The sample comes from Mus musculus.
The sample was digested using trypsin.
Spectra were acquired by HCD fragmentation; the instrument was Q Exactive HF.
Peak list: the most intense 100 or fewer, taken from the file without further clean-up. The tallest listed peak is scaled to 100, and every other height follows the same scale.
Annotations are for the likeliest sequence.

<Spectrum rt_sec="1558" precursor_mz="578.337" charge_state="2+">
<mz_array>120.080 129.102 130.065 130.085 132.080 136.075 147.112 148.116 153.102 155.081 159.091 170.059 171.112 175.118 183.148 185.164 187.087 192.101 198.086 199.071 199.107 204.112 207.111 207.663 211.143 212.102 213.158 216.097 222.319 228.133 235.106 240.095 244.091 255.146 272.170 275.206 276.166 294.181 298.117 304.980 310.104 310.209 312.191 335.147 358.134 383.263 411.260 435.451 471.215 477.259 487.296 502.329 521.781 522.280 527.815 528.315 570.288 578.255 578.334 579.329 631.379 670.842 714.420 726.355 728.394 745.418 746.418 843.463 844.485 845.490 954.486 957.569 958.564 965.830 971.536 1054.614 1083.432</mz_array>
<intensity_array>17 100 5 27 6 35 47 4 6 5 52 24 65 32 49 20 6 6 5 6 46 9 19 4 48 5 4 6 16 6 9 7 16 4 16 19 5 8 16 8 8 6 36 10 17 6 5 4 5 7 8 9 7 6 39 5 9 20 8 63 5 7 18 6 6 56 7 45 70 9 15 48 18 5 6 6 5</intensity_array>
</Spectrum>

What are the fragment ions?
mz,ion
147.112,y1
275.206,y2
502.329,y4
631.379,y5
745.418,y6
844.485,y7
957.569,y8
1054.614,y9
527.815,y9^2
199.107,b2
312.191,b3
411.260,b4
129.102,y1-H2O
130.085,y1-NH3
728.394,y6-NH3
294.181,b3-H2O
171.112,a2
383.263,a4
578.334,p^2
310.209,internal-PLV
358.134,internal-NEN
471.215,internal-NENL
148.116,y1 iso1
528.315,y9^2 iso1
746.418,y6 iso1
845.490,y7 iso1

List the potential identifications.
TPLVNENLKK [99%]

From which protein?
Centrosomal protein 43 (Cep43, Q66JX5), residues 55 to 64 (not unique: other genes encoding it, 1).

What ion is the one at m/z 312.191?
The peak at m/z 312.191 belongs to b3, i.e. the first 3 residues (TPL), charge 1+.

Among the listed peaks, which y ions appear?
y1, y2, y4, y5, y6, y7, y8 and y9.